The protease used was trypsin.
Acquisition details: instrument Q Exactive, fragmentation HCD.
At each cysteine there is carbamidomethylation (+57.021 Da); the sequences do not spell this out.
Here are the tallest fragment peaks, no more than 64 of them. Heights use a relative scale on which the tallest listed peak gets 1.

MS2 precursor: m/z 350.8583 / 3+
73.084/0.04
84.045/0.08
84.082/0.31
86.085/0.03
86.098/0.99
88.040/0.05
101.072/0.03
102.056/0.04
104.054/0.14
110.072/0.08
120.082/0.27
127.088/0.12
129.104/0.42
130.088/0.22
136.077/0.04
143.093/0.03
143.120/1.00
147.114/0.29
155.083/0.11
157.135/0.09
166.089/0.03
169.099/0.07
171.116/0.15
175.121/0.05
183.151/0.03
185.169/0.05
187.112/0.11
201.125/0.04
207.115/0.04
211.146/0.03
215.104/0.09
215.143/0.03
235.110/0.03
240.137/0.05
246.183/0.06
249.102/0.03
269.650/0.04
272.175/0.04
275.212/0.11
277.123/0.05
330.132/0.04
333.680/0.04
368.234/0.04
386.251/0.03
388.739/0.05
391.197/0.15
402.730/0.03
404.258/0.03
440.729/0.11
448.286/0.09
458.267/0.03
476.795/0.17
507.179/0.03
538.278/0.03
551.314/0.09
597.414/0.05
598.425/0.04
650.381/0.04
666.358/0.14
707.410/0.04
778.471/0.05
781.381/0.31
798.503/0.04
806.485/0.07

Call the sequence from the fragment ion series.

The precursor, m/z 350.8583 with charge state 3+, has neutral mass 1049.553 Da.

y series, C-terminal end first, starting from the mass of water plus a proton (19.018):
y1 147.114: +128.096 = K
y2 275.212: +128.098 = K
y3 404.258: +129.046 = E
y4 551.314: +147.056 = F
y5 666.358: +115.044 = D
y6 781.381: +115.023 = D
Interval from the last y ion to the full peptide (MH+): 269.18 = maybe L/I + R; order not shown

Partial sequence: [269.18 Da]DDFEKK.

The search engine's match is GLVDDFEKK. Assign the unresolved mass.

269.18 Da is GLV, whose residues add up to 269.174.
The peptide's calculated mass is 1049.539 Da.

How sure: almost certain
Peak annotations:
immonium E-H2O: 84.05
immonium K-NH3: 84.08
immonium L/I: 86.10
immonium D: 88.04
immonium E: 102.06
immonium F: 120.08
y1-H2O: 129.10
y1-NH3: 130.09
a2: 143.12
y1: 147.11
b2: 171.12
internal VD-CO: 187.11
internal VD: 215.10
y2: 275.21
internal FE: 277.12
internal VDD: 330.13
y5(2+): 333.68
y3-H2O: 386.25
y6(2+): 391.20
y3: 404.26
y7(2+): 440.73
internal DDFE: 507.18
y4: 551.31
y5: 666.36
y6: 781.38